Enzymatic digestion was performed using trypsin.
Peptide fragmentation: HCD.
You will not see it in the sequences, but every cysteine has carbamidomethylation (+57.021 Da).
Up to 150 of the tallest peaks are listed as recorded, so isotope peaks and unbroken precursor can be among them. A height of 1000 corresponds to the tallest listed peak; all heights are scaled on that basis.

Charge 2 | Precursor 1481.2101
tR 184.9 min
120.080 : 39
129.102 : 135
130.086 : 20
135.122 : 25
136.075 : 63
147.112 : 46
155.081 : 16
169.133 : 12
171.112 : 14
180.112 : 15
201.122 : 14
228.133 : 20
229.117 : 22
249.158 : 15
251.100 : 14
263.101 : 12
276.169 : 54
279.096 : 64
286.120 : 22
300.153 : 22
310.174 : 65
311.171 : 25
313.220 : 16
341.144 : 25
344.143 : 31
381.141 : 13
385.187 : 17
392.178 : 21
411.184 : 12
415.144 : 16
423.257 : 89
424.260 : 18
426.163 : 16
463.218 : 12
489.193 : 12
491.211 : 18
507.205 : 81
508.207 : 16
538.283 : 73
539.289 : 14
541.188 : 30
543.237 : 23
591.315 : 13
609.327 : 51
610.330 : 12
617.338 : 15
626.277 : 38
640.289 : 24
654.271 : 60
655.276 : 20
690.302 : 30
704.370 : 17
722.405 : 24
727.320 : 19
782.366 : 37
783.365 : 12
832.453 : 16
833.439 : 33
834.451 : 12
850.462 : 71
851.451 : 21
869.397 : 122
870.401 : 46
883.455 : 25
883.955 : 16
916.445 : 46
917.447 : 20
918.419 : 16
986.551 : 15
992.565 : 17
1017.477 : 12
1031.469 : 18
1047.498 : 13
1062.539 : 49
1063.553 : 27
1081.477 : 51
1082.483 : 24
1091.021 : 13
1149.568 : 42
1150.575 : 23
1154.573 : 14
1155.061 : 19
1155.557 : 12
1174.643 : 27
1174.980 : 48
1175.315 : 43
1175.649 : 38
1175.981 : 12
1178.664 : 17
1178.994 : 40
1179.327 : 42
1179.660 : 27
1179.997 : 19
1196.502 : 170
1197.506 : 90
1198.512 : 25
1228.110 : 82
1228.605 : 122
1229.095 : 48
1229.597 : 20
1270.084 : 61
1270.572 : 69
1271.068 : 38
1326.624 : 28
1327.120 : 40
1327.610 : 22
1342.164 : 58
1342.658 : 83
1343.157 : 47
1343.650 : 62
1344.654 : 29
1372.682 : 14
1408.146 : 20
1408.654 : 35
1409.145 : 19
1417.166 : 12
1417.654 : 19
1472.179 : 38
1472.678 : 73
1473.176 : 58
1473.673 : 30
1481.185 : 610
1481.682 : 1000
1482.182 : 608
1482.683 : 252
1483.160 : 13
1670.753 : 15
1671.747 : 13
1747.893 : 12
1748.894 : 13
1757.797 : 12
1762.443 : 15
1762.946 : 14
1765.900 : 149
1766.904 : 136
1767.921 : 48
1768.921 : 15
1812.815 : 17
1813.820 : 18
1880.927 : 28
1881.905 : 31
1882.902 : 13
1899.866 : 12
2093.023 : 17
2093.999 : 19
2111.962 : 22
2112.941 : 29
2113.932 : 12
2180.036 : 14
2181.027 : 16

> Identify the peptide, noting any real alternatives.
YDLDFKSPDDPSRYISPDQLADLYK, probability 99%

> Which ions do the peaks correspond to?
147.112 = y1+ | 310.174 = y2+ | 423.257 = y3+ | 538.283 = y4+ | 722.405 = y6+ | 850.462 = y7+ | 1062.539 = y9+ | 1149.568 = y10+ | 1765.900 = y15+ | 883.455 = y15++ | 1880.927 = y16+ | 2093.023 = y18+ | 2180.036 = y19+ | 1154.573 = y20++ | 1228.110 = y21++ | 1342.164 = y23++ | 279.096 = b2+ | 392.178 = b3+ | 507.205 = b4+ | 654.271 = b5+ | 782.366 = b6+ | 869.397 = b7+ | 1081.477 = b9+ | 1196.502 = b10+ | 1899.866 = b16+ | 1270.084 = b22++ | 1326.624 = b23++ | 1408.146 = b24++ | 129.102 = y1-H2O+ | 130.086 = y1-NH3+ | 591.315 = y5-H2O+ | 832.453 = y7-H2O+ | 833.439 = y7-NH3+ | 1747.893 = y15-H2O+ | 489.193 = b4-H2O+ | 251.100 = a2+ | 626.277 = a5+ | 201.122 = internal IS | 229.117 = internal DL | 263.101 = internal DF | 276.169 = internal FK | 300.153 = internal LAD | 341.144 = internal PDQ | 344.143 = internal DLD | 415.144 = internal SPDD | 463.218 = internal ADLY | 491.211 = internal DLDF | 617.338 = internal PSRYI | 640.289 = internal PDQLAD | 704.370 = internal PSRYIS | 120.080 = Imm-F | 136.075 = Imm-Y | 424.260 = y3+ 13C | 508.207 = b4+ 13C | 539.289 = y4+ 13C | 655.276 = b5+ 13C | 783.365 = b6+ 13C | 870.401 = b7+ 13C | 883.955 = y15++ 13C | 1082.483 = b9+ 13C | 1150.575 = y10+ 13C | 1197.506 = b10+ 13C | 1198.512 = b10+ 13C2 | 1228.605 = y21++ 13C | 1327.120 = b23++ 13C | 1327.610 = b23++ 13C2 | 1342.658 = y23++ 13C | 1343.157 = y23++ 13C2 | 1343.650 = y23++ 13C3 | 1408.654 = b24++ 13C | 1409.145 = b24++ 13C2 | 1748.894 = y15-H2O+ 13C | 1766.904 = y15+ 13C | 1767.921 = y15+ 13C2 | 1768.921 = y15+ 13C3 | 2181.027 = y19+ 13C

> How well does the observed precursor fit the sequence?
Expected m/z 1481.2113; deviation -0.8 ppm.